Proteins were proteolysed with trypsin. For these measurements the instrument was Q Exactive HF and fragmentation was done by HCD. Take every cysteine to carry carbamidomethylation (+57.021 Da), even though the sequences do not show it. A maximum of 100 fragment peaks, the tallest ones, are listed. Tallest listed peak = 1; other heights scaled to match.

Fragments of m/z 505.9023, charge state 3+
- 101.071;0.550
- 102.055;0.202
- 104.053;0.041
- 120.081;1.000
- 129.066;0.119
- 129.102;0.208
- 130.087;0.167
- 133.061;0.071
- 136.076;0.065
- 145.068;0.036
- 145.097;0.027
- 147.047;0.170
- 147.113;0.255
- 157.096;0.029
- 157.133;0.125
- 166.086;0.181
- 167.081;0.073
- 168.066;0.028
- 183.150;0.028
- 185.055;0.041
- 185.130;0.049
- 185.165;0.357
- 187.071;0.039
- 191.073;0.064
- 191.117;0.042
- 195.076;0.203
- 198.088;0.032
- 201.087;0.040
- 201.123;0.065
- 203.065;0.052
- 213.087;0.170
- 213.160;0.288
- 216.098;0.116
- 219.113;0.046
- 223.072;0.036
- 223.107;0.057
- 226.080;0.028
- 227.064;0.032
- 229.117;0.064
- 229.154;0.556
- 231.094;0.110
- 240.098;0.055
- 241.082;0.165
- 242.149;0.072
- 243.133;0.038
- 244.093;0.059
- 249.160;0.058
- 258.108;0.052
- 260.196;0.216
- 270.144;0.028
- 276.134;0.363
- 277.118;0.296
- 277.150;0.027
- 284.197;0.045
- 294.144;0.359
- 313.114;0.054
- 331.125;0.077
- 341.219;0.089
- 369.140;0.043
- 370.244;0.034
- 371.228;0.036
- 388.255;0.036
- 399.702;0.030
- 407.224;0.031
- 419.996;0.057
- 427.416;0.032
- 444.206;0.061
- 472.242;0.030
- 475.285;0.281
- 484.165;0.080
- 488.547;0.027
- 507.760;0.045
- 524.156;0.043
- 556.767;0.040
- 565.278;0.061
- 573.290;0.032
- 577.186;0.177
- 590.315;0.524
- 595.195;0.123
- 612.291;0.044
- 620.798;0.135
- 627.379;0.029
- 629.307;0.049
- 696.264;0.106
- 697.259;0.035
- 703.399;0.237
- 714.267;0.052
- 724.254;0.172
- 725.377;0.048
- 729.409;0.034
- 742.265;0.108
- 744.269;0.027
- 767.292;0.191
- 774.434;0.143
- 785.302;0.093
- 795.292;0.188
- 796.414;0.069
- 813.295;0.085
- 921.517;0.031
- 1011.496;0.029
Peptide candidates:
- EEQDAFALDSQLK with a sodium ion in place of a proton (+21.982 Da); the site is not settled - fairly high, 90%
Precursor neutral mass: 1514.685 Da
Assigned peaks: 101.071: imm(Q), 102.055: a1+, 120.081: imm(F), 129.102: y1-H2O+, 130.087: y1-NH3+, 147.113: y1+, 157.133: internal AL-CO, 185.055: internal DS-H2O, 185.130: internal AL, 191.117: internal AF-CO, 198.088: internal SQ-H2O, 201.123: internal LD-CO, 203.065: internal DS, 216.098: internal SQ, 219.113: internal AF, 229.117: internal LD, 231.094: a2+, 240.098: internal EQ-H2O, 241.082: b2-H2O+, 242.149: internal QL, 258.108: internal EQ, 260.196: y2+, 313.114: internal DSQ-H2O, 331.125: internal DSQ, 369.140: b3-H2O+, 370.244: y3-H2O+, 371.228: y3-NH3+, 388.255: y3+, 444.206: internal LDSQ, 475.285: y4+, 524.156: b4+, 556.767: y10-NH3++, 565.278: y10++, 573.290: y5-NH3+, 577.186: b5-H2O+, 590.315: y5+, 595.195: b5+, 620.798: y11-NH3++, 629.307: y11++, 703.399: y6+, 714.267: a6+, 724.254: b6-H2O+, 742.265: b6+, 774.434: y7+, 785.302: a7+, 795.292: b7-H2O+, 813.295: b7+